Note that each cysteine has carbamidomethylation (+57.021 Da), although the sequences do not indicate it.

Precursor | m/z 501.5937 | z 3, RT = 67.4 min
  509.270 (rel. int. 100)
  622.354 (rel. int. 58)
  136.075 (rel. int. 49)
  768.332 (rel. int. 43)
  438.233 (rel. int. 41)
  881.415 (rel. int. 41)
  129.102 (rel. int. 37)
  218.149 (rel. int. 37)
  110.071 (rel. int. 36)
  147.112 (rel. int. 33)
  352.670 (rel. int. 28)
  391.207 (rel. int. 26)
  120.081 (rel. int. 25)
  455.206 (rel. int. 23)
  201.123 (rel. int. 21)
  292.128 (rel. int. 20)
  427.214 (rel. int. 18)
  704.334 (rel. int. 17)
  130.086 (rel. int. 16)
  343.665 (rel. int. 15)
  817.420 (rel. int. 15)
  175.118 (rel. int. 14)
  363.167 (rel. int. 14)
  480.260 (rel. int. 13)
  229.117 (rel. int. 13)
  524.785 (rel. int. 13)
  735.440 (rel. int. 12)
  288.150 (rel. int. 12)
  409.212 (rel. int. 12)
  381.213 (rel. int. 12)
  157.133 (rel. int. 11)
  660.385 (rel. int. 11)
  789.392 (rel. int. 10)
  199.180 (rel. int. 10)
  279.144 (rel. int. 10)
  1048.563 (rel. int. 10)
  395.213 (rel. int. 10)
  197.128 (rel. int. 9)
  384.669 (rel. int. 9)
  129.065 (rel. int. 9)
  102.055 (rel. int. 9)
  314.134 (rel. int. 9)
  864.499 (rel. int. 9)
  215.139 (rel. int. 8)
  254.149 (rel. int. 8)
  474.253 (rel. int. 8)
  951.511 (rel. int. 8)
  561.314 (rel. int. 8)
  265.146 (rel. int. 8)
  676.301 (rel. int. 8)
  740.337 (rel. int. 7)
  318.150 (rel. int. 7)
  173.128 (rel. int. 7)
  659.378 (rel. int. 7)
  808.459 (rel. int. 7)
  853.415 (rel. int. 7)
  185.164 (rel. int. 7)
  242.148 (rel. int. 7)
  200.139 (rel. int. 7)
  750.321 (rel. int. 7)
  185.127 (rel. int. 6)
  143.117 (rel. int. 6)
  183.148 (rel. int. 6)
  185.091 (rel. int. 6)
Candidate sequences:
1. M[Oxidation]GLHPSEIIAGYAK - confident, 99%
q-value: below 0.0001 | Order not fixed by the main ion series: M1-L3, S6-E7
Assignments: 509.270: y5+ | 622.354: y6+ | 136.075: immonium Y | 768.332: b7+ | 438.233: y4+ | 881.415: b8+ | 129.102: y1-H2O+ | 218.149: y2+ | 110.071: immonium H | 147.112: y1+ | 391.207: b4-CH4SO+ | 455.206: b4+ | 201.123: y2-NH3+ | 292.128: int. AGY | 427.214: a4+ | 704.334: b7-CH4SO+ | 130.086: y1-NH3+ | 817.420: b8-CH4SO+ | 363.167: int. AGYA | 480.260: p-CH4SO+++ | 524.785: y10++ | 735.440: y7+ | 381.213: y3+ | 157.133: int. IA-CO | 1048.563: y10+ | 384.669: b7++ | 129.065: int. AG | 102.055: immonium E | 314.134: int. PSE | 254.149: b3-CH4SO+ | 951.511: y9+ | 740.337: a7+ | 318.150: b3+ | 853.415: a8+ | 242.148: int. IAG | 200.139: y2-H2O+ | 750.321: b7-H2O+ | 185.127: int. IA | 185.091: int. PS

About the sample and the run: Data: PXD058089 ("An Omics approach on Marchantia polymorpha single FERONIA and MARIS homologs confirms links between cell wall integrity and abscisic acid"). The origin of the sample is Marchantia polymorpha. The sample: run type: fraction series; material: thallus with rhizoids; pooled conditions: Tak-1, Tak-2, Mpfer-1, Mpmri-1; extract: strong cation exchange fractionation; fraction: SCX fraction 8. The proteins had been digested by trypsin. Instrument = Q Exactive Plus; fragmentation = HCD.